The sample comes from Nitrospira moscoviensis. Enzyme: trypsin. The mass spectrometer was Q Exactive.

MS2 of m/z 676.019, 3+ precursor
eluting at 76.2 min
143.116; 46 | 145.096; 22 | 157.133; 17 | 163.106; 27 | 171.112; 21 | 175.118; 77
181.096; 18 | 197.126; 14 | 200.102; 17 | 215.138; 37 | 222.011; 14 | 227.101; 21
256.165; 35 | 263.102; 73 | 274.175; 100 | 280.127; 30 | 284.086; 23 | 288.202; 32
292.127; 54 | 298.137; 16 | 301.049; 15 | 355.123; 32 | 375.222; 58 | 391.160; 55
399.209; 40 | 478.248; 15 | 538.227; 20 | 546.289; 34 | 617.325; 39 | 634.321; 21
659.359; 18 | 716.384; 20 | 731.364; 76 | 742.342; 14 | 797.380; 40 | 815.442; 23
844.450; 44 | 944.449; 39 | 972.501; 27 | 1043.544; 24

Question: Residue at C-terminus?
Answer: Arginine [R].

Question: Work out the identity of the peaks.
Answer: y1 = 175.12, y6 = 731.36, a2 = 143.12, y7 = 844.45, y5 = 617.33, int. AAL = 256.17, y4 = 546.29, y2 = 288.20, y8 = 972.50, y9 = 1043.54, b2 = 171.11, y8-NH3++ = 478.25

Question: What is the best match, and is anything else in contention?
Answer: GLTAEQQAALAQLNAEELR, probability 99%

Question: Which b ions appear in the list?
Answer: b2.